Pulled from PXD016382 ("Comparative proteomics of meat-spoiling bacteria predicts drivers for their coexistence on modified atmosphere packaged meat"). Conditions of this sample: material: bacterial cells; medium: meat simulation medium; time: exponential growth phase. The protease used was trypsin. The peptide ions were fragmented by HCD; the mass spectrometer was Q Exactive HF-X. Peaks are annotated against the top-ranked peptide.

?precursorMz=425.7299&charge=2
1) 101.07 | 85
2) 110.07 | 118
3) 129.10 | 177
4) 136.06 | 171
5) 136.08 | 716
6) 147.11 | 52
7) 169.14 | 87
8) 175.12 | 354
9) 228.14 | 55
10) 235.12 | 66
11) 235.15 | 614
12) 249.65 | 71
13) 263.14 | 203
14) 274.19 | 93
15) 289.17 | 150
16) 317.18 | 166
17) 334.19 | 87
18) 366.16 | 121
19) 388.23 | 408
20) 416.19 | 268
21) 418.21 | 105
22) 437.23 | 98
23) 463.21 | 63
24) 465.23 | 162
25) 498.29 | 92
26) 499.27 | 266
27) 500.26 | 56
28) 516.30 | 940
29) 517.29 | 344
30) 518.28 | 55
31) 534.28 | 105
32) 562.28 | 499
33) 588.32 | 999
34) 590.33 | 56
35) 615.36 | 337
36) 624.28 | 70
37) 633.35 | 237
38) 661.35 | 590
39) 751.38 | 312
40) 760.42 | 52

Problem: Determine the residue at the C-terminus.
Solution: Arginine, symbol R.

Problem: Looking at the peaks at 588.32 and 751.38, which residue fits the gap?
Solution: The difference is 163.06, which corresponds to tyrosine (Y), residue mass 163.06.

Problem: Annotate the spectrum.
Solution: y1 +R (175.12), y2 +N (289.17), y3 +E (418.21), y5 +AV (588.32), y6 +Y (751.38), b2 +VY (263.14), y4-H2O (499.27), a2 (235.15), Y immonium (136.08)

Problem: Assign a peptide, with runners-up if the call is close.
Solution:
1) VYAVENR - 99%
Another precursor seems to contribute: VPHGGGGVVQNVR/3 at m/z 425.91, with y2 (274.19), y3 (388.23), y4 (516.30), b7 (562.28), y5 (615.36), b8 (661.35), b9 (760.42)